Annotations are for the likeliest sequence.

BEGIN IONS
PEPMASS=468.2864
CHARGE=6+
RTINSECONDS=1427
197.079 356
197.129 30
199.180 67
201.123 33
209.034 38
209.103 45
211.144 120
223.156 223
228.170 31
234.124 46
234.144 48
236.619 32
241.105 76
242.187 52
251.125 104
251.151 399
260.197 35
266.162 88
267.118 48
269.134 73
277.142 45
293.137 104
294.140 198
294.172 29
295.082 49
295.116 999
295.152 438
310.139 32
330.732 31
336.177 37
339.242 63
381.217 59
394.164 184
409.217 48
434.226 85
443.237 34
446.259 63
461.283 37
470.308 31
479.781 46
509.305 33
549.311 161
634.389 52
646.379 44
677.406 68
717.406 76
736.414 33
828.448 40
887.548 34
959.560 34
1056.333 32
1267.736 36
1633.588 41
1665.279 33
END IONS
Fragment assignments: b2 at 251.15; a2 at 223.16; y6 at 717.41; internal-PIK at 339.24; y3 at 381.22; y11(2+) at 634.39; y2 at 234.14; y8(2+) at 479.78; y5 at 646.38; y7-NH3 at 828.45; b4 at 461.28; y11 at 1267.74; y4 at 509.31; b5(3+) at 197.13
Peptide candidates:
- HLPIKILGTGELHKPLVIQAHKFSK: probable, 90%
Modified residues: none | Formula: C132H218N36O31 | Theoretical neutral mass: 2803.6589 Da | Precursor error: +5.6 ppm | Backbone bonds with an ion: 10 of 24 | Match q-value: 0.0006 | Protein match: Large ribosomal subunit protein uL15 (rplO, A0A0K2G9M5) | Residues: 106-130 | Species: Nitrospira moscoviensis | Order not fixed by the main ion series: H1-L2, P3-I4, I6-K14, P15-V17, I18-Q19, S24-K25

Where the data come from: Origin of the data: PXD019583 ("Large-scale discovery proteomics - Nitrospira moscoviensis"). The specimen is from Nitrospira moscoviensis. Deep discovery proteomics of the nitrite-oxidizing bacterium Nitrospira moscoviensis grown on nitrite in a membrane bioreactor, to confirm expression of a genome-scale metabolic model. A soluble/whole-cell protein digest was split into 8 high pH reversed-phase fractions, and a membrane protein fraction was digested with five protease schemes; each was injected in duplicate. Protease for the digest: trypsin. The measurements were made on Q Exactive.